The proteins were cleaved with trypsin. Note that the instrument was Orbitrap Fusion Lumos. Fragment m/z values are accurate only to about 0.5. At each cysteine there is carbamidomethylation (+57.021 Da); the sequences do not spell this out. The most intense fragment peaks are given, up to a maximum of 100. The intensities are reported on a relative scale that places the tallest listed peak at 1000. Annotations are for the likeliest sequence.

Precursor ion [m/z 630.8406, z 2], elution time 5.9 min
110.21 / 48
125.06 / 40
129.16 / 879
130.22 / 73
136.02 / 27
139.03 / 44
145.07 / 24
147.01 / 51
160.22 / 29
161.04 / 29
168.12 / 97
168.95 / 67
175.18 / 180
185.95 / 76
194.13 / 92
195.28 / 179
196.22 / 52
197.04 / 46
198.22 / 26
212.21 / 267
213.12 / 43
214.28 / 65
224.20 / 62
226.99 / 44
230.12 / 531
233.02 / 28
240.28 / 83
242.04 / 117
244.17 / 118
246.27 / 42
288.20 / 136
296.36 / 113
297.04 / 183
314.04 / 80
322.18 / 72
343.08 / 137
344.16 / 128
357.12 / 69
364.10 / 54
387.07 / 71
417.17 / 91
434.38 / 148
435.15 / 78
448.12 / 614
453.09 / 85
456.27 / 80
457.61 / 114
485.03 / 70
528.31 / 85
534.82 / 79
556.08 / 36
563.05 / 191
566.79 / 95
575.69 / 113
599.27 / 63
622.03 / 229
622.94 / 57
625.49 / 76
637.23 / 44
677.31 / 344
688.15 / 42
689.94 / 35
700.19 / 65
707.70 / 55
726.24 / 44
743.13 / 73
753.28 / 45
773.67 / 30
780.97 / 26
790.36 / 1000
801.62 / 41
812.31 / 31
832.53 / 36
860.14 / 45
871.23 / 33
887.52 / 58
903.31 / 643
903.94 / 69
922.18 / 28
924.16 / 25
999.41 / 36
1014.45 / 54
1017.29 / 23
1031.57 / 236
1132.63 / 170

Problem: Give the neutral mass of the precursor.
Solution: The neutral mass is 1259.667 Da, from (m/z − 1.00728) × 2.

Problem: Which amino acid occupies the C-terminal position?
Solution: Arginine (R)

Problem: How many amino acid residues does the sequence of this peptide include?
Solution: Residues: 10.

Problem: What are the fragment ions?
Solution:
y1 175.18
y2 288.20
y3 448.12
y4 563.05
y5 677.31
y6 790.36
y7 903.31
y8 1031.57
y9 1132.63
y9^2 566.79
b2 230.12
y8-NH3 1014.45
b2-H2O 212.21
b4-H2O 453.09
parent-H2O^2 622.03

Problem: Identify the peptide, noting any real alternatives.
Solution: {"KTQILNDCLR": "secure, 99%"}

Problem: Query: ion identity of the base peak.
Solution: The peak at m/z 790.36 is y6: the last 6 residues (LNDCLR), charge 1+.

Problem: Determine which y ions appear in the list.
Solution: y1, y2, y3, y4, y5, y6, y7, y8 and y9.

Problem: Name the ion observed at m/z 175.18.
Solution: That's y1 at m/z 175.18, in other words the last residue (R), charge 1+.